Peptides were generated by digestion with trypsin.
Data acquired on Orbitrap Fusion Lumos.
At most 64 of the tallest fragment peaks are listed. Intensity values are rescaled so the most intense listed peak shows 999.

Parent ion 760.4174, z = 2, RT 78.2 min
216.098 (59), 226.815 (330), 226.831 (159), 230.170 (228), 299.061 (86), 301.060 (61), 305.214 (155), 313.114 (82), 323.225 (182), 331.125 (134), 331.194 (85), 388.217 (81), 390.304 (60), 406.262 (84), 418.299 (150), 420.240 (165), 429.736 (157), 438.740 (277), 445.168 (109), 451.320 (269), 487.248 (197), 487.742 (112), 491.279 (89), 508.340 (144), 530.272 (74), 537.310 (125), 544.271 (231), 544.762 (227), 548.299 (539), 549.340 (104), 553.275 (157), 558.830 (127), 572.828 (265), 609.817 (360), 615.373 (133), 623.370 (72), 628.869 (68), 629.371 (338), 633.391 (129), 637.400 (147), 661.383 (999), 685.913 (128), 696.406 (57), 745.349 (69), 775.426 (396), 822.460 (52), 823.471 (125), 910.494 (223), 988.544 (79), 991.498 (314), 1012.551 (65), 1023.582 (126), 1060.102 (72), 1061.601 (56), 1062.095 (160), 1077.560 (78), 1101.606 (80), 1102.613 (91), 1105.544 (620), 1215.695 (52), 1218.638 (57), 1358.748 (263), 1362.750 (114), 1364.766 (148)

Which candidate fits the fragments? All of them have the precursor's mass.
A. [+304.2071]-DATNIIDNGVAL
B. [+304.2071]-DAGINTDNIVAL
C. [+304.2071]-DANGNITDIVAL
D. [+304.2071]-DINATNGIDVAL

[+304.2071]-DAGINTDNIVAL, labeled B. How many b and y ions does each candidate match? 3 for A, 8 for B, 4 for C and 2 for D.

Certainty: 99%
Peaks accounted for:
305.214  tag ion
313.114  int(NTD-H2O)
331.125  int(NTD)
420.240  b(1)
445.168  int(NTDN)
491.279  b(2)
548.299  b(3)
633.391  a(4)
661.383  b(4)
775.426  b(5)
991.498  b(7)
1105.544  b(8)
1218.638  b(9)